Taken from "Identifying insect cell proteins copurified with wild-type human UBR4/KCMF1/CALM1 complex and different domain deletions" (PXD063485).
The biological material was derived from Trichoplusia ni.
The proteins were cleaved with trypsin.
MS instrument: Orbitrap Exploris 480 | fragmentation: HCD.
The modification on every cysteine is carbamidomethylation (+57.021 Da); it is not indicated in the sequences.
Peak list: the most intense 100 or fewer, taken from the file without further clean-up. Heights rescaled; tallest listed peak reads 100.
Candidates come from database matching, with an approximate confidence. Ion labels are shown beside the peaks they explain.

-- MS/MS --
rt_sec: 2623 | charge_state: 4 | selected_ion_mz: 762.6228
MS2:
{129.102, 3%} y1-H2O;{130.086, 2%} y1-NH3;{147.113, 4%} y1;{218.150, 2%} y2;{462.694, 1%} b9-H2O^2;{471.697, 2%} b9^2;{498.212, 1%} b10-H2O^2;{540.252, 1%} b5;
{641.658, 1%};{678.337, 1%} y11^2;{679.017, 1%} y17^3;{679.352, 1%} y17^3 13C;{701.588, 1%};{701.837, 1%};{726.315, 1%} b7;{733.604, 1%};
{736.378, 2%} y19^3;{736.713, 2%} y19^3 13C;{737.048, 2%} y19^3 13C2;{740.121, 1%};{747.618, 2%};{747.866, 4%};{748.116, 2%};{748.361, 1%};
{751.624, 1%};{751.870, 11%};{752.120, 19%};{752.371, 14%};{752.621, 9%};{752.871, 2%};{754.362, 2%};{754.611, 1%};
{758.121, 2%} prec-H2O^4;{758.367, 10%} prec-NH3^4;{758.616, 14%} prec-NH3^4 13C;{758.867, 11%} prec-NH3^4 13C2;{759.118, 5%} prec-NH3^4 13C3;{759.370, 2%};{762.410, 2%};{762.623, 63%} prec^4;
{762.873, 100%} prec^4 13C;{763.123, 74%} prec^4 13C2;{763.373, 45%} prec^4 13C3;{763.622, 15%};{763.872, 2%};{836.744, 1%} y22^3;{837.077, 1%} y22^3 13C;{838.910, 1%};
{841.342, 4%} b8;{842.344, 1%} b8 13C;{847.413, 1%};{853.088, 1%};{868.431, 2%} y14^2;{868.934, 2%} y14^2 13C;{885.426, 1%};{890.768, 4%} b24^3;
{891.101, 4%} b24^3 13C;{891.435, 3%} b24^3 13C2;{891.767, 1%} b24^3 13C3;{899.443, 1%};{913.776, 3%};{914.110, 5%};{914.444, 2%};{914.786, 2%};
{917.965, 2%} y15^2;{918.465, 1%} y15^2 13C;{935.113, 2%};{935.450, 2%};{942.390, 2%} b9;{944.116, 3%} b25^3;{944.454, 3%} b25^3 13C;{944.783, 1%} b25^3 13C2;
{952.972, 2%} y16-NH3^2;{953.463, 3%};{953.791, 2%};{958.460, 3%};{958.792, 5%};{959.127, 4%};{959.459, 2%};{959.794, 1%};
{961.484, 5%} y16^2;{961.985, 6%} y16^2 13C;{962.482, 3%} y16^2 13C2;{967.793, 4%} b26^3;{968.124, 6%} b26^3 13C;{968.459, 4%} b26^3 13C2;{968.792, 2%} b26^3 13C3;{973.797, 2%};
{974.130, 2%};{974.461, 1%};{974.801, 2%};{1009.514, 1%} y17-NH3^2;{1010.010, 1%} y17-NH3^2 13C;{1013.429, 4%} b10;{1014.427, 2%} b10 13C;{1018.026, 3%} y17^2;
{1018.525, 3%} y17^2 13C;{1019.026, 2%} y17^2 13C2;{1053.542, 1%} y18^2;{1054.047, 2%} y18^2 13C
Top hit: [Carbamyl]-GPRGEGEDTALSVSHRPHRCTVLNCAK (speculative)